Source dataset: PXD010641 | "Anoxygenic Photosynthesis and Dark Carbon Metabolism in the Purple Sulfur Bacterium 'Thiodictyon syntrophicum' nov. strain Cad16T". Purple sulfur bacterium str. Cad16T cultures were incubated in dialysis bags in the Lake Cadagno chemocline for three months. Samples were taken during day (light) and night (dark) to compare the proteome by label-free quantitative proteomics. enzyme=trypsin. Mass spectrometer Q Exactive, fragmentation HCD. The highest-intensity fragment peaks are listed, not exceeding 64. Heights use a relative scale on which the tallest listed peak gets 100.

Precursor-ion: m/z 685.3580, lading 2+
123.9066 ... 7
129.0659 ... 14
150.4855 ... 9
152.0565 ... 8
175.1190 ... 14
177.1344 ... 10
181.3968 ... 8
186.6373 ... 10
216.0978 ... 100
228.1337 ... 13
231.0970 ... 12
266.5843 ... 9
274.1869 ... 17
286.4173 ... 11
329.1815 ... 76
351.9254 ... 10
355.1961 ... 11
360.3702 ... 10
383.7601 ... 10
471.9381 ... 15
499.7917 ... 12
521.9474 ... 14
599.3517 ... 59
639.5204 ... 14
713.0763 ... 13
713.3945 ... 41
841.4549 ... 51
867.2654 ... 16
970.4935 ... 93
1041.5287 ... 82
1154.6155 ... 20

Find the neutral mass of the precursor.
Neutral mass = 2 × (m/z − 1.00728) = 1368.701 Da.

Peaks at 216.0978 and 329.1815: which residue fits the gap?
The distance between the peaks is 113.0837, which fits the residue mass of leucine or isoleucine (L/I), 113.0841.

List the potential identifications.
TNLAEQNPEVVR
P(correct): 99%

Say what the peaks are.
216.10 = b2 | 970.49 = y8 | 1041.53 = y9 | 329.18 = b3 | 599.35 = y5 | 841.45 = y7 | 713.39 = y6 | 1154.62 = y10 | 274.19 = y2 | 175.12 = y1 | 228.13 = internal NL

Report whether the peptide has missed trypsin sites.
Missed sites: 0.

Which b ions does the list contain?
b2 and b3.

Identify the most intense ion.
The signal at m/z 216.0978 is annotated b2: the first 2 residues (TN), charge 1+.

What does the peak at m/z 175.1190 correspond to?
m/z 175.1190, ion y1, the last residue (R), charge 1+.